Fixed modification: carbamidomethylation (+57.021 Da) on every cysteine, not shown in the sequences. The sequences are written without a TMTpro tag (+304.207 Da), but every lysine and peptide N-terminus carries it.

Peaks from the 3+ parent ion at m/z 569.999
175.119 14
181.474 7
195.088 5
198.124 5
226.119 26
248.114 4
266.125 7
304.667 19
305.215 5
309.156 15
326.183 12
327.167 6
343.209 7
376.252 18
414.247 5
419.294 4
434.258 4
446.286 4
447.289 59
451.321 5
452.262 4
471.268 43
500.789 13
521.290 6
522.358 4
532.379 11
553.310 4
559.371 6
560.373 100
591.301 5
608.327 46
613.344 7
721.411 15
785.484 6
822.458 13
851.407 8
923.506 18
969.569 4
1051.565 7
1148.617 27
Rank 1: AALPQTTIHGAPAR 99%
Modified residues: only the fixed ones
Formula: C69[13C]7H127N21[15N]2O21
Share of listed intensity explained: 87%
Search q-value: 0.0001
Neutral mass: 1706.975 Da
Peak assignments: 175.119 y1; 195.088 internal-HG; 198.124 internal-PQ-CO; 226.119 internal-PQ; 266.125 internal-HGA; 304.667 y6^2+; 305.215 whole tag; 309.156 internal-PQT-H2O; 326.183 y3-NH3; 327.167 internal-PQT; 343.209 y3; 376.252 b1; 414.247 y4; 419.294 a2; 447.289 b2; 471.268 y5; 532.379 a3; 560.373 b3; 591.301 y6-NH3; 608.327 y6; 721.411 y7; 785.484 b5; 822.458 y8; 923.506 y9; 969.569 b7-H2O; 1051.565 y10; 1148.617 y11

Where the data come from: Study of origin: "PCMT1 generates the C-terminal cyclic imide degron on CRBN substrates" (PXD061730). The study's record names Homo sapiens and Mus musculus. Digestion: trypsin. Precursors were fragmented using HCD; instrument: Orbitrap Eclipse.